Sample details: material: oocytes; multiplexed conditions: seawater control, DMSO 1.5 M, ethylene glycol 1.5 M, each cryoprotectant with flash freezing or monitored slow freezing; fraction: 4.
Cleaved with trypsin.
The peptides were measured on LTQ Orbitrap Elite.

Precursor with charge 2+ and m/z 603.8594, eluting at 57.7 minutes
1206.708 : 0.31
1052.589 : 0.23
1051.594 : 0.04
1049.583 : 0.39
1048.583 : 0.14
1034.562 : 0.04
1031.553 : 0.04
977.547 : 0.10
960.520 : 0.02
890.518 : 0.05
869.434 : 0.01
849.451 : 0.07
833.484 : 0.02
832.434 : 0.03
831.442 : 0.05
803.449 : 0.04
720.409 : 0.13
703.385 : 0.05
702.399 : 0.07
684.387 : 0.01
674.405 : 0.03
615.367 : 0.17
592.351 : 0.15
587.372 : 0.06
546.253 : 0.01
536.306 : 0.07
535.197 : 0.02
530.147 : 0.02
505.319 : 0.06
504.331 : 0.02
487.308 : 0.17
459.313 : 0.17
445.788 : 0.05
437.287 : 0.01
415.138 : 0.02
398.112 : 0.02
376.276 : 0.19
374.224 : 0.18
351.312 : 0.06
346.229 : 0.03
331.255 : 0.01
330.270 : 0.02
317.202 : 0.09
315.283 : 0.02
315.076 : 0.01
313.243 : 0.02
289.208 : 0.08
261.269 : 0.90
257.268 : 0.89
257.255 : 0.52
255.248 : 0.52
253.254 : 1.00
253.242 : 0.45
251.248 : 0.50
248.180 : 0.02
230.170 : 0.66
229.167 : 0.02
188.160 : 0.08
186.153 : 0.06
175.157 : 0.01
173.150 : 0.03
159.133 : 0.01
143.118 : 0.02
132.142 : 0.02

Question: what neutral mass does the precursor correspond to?
First m/z − 1.00728, then × 2: 1205.704 Da.

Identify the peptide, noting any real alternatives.
[TMT6plex]-SGIQSEK[TMT6plex]
Probability: 99%

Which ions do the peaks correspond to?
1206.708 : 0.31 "p"
1052.589 : 0.23 "none"
1051.594 : 0.04 "none"
1049.583 : 0.39 "none"
1048.583 : 0.14 "none"
1034.562 : 0.04 "none"
1031.553 : 0.04 "none"
977.547 : 0.10 "none"
960.520 : 0.02 "none"
890.518 : 0.05 "y(6)"
869.434 : 0.01 "none"
849.451 : 0.07 "none"
833.484 : 0.02 "none"
832.434 : 0.03 "none"
831.442 : 0.05 "b(6)"
803.449 : 0.04 "a(6)"
720.409 : 0.13 "y(4)"
703.385 : 0.05 "y(4)-NH3"
702.399 : 0.07 "b(5)"
684.387 : 0.01 "b(5)-H2O"
674.405 : 0.03 "a(5)"
615.367 : 0.17 "b(4)"
592.351 : 0.15 "y(3)"
587.372 : 0.06 "a(4)"
546.253 : 0.01 "none"
536.306 : 0.07 "none"
535.197 : 0.02 "none"
530.147 : 0.02 "none"
505.319 : 0.06 "y(2)"
504.331 : 0.02 "none"
487.308 : 0.17 "b(3)"
459.313 : 0.17 "a(3)"
445.788 : 0.05 "none"
437.287 : 0.01 "none"
415.138 : 0.02 "none"
398.112 : 0.02 "none"
376.276 : 0.19 "y(1)"
374.224 : 0.18 "b(2)"
351.312 : 0.06 "none"
346.229 : 0.03 "a(2)"
331.255 : 0.01 "none"
330.270 : 0.02 "none"
317.202 : 0.09 "b(1)"
315.283 : 0.02 "none"
315.076 : 0.01 "none"
313.243 : 0.02 "none"
289.208 : 0.08 "a(1)"
261.269 : 0.90 "none"
257.268 : 0.89 "none"
257.255 : 0.52 "none"
255.248 : 0.52 "none"
253.254 : 1.00 "none"
253.242 : 0.45 "none"
251.248 : 0.50 "none"
248.180 : 0.02 "none"
230.170 : 0.66 "tag ion"
229.167 : 0.02 "none"
188.160 : 0.08 "none"
186.153 : 0.06 "none"
175.157 : 0.01 "none"
173.150 : 0.03 "none"
159.133 : 0.01 "none"
143.118 : 0.02 "none"
132.142 : 0.02 "none"

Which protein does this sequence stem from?
Uncharacterized protein (MGAL_10B092275B, A0A8B6CLZ5), residues 268 to 274.